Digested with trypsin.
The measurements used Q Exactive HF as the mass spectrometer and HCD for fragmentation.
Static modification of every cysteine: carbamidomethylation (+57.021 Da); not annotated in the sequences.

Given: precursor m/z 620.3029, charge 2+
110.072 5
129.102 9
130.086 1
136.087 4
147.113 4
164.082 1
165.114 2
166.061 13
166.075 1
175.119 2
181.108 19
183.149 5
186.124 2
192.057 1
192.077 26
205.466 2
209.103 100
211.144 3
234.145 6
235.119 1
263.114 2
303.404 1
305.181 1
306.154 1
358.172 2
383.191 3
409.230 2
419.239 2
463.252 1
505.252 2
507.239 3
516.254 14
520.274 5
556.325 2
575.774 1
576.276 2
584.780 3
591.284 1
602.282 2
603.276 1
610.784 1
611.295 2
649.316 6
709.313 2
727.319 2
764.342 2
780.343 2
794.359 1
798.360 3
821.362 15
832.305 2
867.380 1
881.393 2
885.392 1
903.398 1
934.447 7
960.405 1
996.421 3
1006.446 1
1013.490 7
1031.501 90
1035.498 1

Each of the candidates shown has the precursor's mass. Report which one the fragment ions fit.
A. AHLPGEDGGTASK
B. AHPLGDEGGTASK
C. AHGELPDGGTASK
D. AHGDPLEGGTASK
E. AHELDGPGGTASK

Result: B, AHPLGDEGGTASK. Ion types: b and y; matched: 13 for A, 16 for B, 10 for C, 12 for D and 10 for E.

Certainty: 99%
Ions assigned:
110.072	immonium H
129.102	y(1)-H2O
130.086	y(1)-NH3
147.113	y(1)
181.108	a(2)
183.149	internal PL-CO
209.103	b(2)
211.144	internal PL
234.145	y(2)
235.119	internal HP
305.181	y(3)
306.154	b(3)
383.191	internal PLGD
419.239	b(4)
463.252	y(5)
516.254	y(11)++
520.274	y(6)
575.774	y(12)-H2O++
576.276	y(12)-NH3++
584.780	y(12)++
591.284	b(6)
611.295	p-H2O++
649.316	y(7)
764.342	y(8)
821.362	y(9)
934.447	y(10)
1013.490	y(11)-H2O
1031.501	y(11)